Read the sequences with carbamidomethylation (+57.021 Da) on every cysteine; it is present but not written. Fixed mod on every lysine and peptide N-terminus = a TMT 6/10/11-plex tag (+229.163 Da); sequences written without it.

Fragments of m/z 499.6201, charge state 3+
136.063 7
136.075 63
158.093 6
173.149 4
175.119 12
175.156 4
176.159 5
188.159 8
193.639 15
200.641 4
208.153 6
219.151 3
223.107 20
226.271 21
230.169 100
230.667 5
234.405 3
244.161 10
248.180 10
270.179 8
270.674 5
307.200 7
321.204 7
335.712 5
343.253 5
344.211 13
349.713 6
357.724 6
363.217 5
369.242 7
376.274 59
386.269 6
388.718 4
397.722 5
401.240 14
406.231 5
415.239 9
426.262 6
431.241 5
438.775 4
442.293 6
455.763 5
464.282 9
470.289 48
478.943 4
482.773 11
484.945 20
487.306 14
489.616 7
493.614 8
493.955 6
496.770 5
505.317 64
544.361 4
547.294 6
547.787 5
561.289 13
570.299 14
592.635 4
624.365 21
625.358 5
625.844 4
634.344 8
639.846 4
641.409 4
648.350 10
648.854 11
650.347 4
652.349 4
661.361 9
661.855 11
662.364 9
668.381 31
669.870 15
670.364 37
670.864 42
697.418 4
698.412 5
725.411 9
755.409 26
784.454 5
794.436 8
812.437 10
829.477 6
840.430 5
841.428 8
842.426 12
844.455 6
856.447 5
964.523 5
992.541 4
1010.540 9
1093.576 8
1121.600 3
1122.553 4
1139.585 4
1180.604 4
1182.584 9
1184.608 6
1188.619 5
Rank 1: RTPGTSYEK
Chance of being right: 99%
Mods: only the fixed ones
Molecular formula: C60[13C]8H111N15[15N]2O20
Calculated monoisotopic mass: 1495.8400 Da
Share of listed intensity explained: 50%
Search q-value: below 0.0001
Protein: WD repeat-containing protein 76 (WDR76, Q9H967)
Organism: Homo sapiens
Measured neutral mass: 1495.838 Da
Identified fragments:
ion	m/z
tag ion	230.169
y2	505.317
Imm-Y	136.075
y1	376.274
b2-NH3	470.289
y3	668.381
y4	755.409
b4-NH3	624.365
b1^2	193.639
y2-H2O	487.306
b8^2	561.289
b6-NH3	812.437
b2^2	244.161
y7	1010.540
b5-NH3	725.411
b6^2	415.239
precursor-H2O^3	493.614
y8-H2O	1093.576
b4^2	321.204
b1	386.269
b6	829.477
y8-H2O^2	547.294
b5-NH3^2	363.217
y8-NH3^2	547.787
b7^2	496.770
b6-H2O^2	406.231
y5	856.447
b7	992.541
b8	1121.600

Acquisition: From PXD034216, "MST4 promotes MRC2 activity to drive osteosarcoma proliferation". This one is from Homo sapiens. Sample conditions: strain: SaOS-2; material: osteosarcoma cells; tmt mix: MST4 overexpression and empty vector control, three replicates each. The peptides result from digestion with trypsin. Mass spectrometer: Orbitrap Fusion. Fragmentation method: HCD.